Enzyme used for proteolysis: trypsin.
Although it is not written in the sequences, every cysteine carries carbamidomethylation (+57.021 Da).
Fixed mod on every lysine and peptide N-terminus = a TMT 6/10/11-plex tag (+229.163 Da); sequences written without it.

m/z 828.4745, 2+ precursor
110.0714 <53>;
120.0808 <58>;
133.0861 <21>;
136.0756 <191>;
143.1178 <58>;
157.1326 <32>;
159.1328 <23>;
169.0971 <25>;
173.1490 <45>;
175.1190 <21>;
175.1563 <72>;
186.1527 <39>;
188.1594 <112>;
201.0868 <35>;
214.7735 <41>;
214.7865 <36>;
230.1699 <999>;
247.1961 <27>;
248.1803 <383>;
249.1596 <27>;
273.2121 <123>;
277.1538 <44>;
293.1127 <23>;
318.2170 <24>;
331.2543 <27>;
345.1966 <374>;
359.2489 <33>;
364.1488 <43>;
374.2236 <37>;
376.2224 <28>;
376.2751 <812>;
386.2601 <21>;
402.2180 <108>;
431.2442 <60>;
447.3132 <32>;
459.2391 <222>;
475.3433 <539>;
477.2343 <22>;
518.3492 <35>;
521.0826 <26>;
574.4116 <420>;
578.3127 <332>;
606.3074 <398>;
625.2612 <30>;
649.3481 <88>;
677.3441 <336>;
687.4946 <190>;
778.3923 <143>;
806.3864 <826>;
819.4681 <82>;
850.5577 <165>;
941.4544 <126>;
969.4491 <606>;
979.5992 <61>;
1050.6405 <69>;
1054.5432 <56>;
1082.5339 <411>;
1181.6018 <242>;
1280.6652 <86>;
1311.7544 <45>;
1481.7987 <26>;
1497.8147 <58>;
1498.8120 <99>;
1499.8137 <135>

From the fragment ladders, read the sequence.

The precursor is at m/z 828.4745, its charge is 2+, and its neutral mass is 1654.934 Da.

The y series goes from the C-terminus, and its starting value is water plus a proton (19.018):
y1 376.2751: +357.2573 = K(+229.16)
y2 475.3433: +99.0682 = V
y3 574.4116: +99.0683 = V
y4 687.4946: +113.0830 = L/I
y5 850.5577: +163.0631 = Y
y6 979.5992: +129.0415 = E
y7 1050.6405: +71.0413 = A
y? 1311.7544: +261.1139 = a gap that may be F + N (this step gives no order)
What remains between the final y ion and the whole peptide (MH+)? 344.19 = D with the terminal +229.16

b ladder as read from the N-terminus, with a proton (1.007) as the base:
b1 345.1966: +344.1893 = D with the terminal +229.16
b2 402.2180: +57.0214 = G
b3 459.2391: +57.0211 = G
b4 606.3074: +147.0683 = F
b5 677.3441: +71.0367 = A
b6 806.3864: +129.0423 = E
b7 969.4491: +163.0627 = Y
b8 1082.5339: +113.0848 = L/I
b9 1181.6018: +99.0679 = V
b10 1280.6652: +99.0634 = V
Final b -> MH+ less water: 357.27 = K(+229.16)

The matched sequence, DGGFAEYIVVK, has a theoretical mass of 1654.934 Da. The ladders do not distinguish L from I.

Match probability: 99%
Matched peaks:
- Imm-F, 120.0808
- Imm-Y, 136.0756
- internal AE, 201.0868
- intact tag, 230.1699
- internal YI-CO, 249.1596
- internal YI, 277.1538
- internal EY, 293.1127
- b1, 345.1966
- y1-NH3, 359.2489
- internal AEY, 364.1488
- a2, 374.2236
- internal YIV, 376.2224
- y1, 376.2751
- b2, 402.2180
- a3, 431.2442
- b3, 459.2391
- y2, 475.3433
- internal AEYI, 477.2343
- y3, 574.4116
- a4, 578.3127
- b4, 606.3074
- a5, 649.3481
- b5, 677.3441
- y4, 687.4946
- a6, 778.3923
- b6, 806.3864
- precursor-H2O 2+, 819.4681
- y5, 850.5577
- a7, 941.4544
- b7, 969.4491
- y6, 979.5992
- y7, 1050.6405
- a8, 1054.5432
- b8, 1082.5339
- b9, 1181.6018
- b10, 1280.6652
- y10, 1311.7544